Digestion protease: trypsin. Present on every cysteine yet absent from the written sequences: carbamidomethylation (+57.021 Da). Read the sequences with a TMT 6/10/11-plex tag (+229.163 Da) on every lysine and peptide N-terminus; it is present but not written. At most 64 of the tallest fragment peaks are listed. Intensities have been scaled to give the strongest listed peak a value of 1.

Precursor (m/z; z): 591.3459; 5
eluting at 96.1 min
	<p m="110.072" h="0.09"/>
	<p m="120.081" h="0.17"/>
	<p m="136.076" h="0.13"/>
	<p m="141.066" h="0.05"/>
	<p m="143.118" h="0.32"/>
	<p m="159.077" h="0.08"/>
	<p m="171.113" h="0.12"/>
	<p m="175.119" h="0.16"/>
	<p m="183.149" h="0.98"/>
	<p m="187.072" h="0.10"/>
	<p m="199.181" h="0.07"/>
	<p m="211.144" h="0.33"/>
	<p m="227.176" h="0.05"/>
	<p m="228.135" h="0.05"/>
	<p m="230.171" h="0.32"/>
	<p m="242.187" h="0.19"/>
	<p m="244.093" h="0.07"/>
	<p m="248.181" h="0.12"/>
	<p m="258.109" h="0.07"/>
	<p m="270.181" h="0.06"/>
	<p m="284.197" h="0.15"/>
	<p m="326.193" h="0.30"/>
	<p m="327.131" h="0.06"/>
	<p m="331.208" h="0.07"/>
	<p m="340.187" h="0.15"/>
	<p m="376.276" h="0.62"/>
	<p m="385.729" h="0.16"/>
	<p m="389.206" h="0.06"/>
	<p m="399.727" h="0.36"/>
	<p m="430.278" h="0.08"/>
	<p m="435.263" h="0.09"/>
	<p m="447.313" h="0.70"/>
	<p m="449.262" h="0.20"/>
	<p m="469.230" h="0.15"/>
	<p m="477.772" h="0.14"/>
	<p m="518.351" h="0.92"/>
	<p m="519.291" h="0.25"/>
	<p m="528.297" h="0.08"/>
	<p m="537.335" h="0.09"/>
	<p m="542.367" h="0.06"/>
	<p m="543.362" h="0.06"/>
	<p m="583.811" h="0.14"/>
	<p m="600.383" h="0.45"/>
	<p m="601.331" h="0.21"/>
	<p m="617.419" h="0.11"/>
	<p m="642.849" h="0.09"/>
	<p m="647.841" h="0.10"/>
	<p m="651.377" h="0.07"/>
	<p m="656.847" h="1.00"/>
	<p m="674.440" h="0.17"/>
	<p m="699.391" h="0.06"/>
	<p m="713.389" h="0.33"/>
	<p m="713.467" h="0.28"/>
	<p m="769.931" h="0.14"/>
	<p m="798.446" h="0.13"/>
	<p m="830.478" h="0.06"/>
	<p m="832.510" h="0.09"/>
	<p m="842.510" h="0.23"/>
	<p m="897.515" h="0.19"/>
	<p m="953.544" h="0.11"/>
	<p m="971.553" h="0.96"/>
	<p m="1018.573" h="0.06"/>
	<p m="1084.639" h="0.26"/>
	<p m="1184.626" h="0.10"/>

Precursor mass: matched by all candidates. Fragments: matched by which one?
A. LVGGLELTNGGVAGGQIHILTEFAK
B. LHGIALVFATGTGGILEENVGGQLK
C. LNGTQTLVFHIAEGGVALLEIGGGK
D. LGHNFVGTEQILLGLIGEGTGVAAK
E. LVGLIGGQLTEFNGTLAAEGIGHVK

D.

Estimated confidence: near certain
Ions assigned: Imm-H = 110.072; Imm-F = 120.081; int(GT-H2O) = 141.066; int(LG-CO) = 143.118; int(GT) = 159.077; int(LG) = 171.113; int(GE) = 187.072; int(IL-CO) = 199.181; int(IL) = 227.176; int(GVA) = 228.135; intact tag = 230.171; int(GEG) = 244.093; int(EQ) = 258.109; int(LLG) = 284.197; b4 2+ = 326.193; y1 = 376.276; b5 2+ = 399.727; y2 = 447.313; b6 2+ = 449.262; b7 2+ = 477.772; y3 = 518.351; b8-H2O 2+ = 519.291; b8 2+ = 528.297; b3 = 537.335; b9-H2O 2+ = 583.811; y4 = 617.419; b10-H2O 2+ = 647.841; b4 = 651.377; b10 2+ = 656.847; y5 = 674.440; b11 2+ = 713.389; b12 2+ = 769.931; b5 = 798.446; y7 = 832.510; b6 = 897.515; y9 = 1018.573; b9 = 1184.626